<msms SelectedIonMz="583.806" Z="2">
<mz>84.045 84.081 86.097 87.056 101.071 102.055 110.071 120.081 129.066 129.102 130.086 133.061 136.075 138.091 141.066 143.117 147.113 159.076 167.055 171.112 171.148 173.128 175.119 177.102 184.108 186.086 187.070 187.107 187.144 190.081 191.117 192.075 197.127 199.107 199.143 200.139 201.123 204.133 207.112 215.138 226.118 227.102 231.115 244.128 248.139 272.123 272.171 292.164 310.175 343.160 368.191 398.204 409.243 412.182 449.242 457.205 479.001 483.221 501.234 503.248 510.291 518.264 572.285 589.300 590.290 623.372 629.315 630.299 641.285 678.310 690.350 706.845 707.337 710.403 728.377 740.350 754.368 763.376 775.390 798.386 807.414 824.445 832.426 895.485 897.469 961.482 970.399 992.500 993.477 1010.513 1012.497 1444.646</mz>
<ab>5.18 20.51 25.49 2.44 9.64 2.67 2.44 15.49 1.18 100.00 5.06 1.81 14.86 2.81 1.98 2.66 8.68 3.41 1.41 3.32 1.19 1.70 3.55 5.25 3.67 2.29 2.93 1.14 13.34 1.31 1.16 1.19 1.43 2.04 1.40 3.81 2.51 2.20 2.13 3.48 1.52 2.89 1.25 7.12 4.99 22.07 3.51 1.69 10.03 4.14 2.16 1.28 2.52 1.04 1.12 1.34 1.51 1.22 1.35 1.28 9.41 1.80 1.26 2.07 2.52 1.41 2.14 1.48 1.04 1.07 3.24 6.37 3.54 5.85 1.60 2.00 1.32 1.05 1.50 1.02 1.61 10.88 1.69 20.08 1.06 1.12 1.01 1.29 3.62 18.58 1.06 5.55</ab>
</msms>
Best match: [Carbamidomethyl]-VDANSITVYK
Probability correct: 0.85
PTMs: carbamidomethylation on the N-terminus
Elemental formula: C51H83N13O18
Monoisotopic mass: 1165.5979 Da
Bond coverage: 9 of 9
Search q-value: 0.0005
Source protein: 6-phosphogluconolactonase (SAMN05444388_105195, A0A1M5P155)
Organism: Flavobacterium johnsoniae
Peak labels: K-NH3 immonium = 84.081, L/I immonium = 86.097, N immonium = 87.056, a1 = 129.102, y1-NH3 = 130.086, Y immonium = 136.075, y1 = 147.113, internal DA-CO = 159.076, internal SI-CO = 173.128, internal AN = 186.086, internal DA = 187.070, internal IT-CO = 187.144, internal IT-H2O = 197.127, internal SI = 201.123, internal IT = 215.138, a2 = 244.128, b2 = 272.123, y2-H2O = 292.164, y2 = 310.175, b3 = 343.160, y3 = 409.243, b4 = 457.205, y4 = 510.291, y5 = 623.372, y6 = 710.403, b7-H2O = 740.350, y7-NH3 = 807.414, y7 = 824.445, y8 = 895.485, y9-H2O = 992.500, y9-NH3 = 993.477, y9 = 1010.513

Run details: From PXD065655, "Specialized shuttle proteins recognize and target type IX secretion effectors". This one is from Flavobacterium johnsoniae. The sample: strain: CJ1827 (streptomycin-resistant derivative of ATCC 17061); material: cell lysate; medium: Casitone Yeast Extract (CYE); extract: anti-GFP co-immunoprecipitation after DSSO cross-linking. Cleaved with trypsin. Spectra from Q Exactive Plus. Where isotope peaks gave a fragment's charge, it was converted to its singly charged m/z.